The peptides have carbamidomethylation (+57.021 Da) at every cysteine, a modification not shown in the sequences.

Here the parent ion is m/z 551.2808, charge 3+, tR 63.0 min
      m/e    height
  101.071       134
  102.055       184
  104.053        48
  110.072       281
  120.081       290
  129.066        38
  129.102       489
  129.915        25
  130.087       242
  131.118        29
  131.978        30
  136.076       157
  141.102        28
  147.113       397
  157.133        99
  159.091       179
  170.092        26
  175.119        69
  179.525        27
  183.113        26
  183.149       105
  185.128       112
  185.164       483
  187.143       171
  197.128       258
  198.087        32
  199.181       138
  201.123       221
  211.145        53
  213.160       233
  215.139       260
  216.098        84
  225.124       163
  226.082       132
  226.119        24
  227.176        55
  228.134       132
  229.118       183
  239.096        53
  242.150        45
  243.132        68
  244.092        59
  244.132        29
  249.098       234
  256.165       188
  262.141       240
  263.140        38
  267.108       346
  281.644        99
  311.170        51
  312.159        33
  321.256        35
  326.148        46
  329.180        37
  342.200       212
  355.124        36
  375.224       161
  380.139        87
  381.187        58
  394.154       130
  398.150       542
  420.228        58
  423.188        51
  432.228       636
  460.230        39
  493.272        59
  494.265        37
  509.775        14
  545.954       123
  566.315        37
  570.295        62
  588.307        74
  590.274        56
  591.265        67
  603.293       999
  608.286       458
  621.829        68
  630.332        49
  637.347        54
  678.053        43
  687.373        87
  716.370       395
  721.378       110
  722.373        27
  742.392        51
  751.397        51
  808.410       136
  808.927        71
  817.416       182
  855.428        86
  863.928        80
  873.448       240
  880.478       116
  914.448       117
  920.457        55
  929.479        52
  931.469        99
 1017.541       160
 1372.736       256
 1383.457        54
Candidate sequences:
  EHMPIINTLGNPGMK (confident, 99%)
Mods: none
Elemental formula: C71H118N20O21S2
Monoisotopic mass: 1650.8222 Da
Share of listed intensity explained: 44%
Bond coverage: 9 of 14
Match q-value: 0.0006
Protein match: Dynein axonemal heavy chain 7 (Dhc36C, A0A6H2EJG3)
Protein positions: 825-839
Organism: Drosophila melanogaster
Neutral mass: 1650.821 Da
Residues the ladder does not order: E1-H2, P4-I5, G10-N11, P12-M14
Annotated peaks:
- y1, 147.113
- y4, 432.228
- y6, 603.293
- y7, 716.370
- y8, 817.416
- y9, 931.469
- b2, 267.108
- b3, 398.150
- b5, 608.286
- b6, 721.378
- y1-H2O, 129.102
- y1-NH3, 130.087
- y9-NH3, 914.448
- b2-H2O, 249.098
- b3-H2O, 380.139
- b4-H2O^2, 239.096
- b5-H2O, 590.274
- a1, 102.055
- internal INT-H2O, 311.170
- internal GNPG, 326.148
- internal INT, 329.180
- M immonium, 104.053
- H immonium, 110.072
Likely co-fragmented peptide: IVELQNEIELHKDYVIDK, charge 4, m/z 550.30; its peaks: b2 213.160, y2 262.141, b3 342.200, y3 375.224, y7 880.478, y8 1017.541

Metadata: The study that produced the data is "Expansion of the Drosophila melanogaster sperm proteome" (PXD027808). The sample analysed here came from Drosophila melanogaster. Recorded for this sample: strain: w1118; material: sperm from seminal vesicles; time: 7 days old; medium: cornmeal medium. The digesting enzyme was trypsin. Instrument = Q Exactive.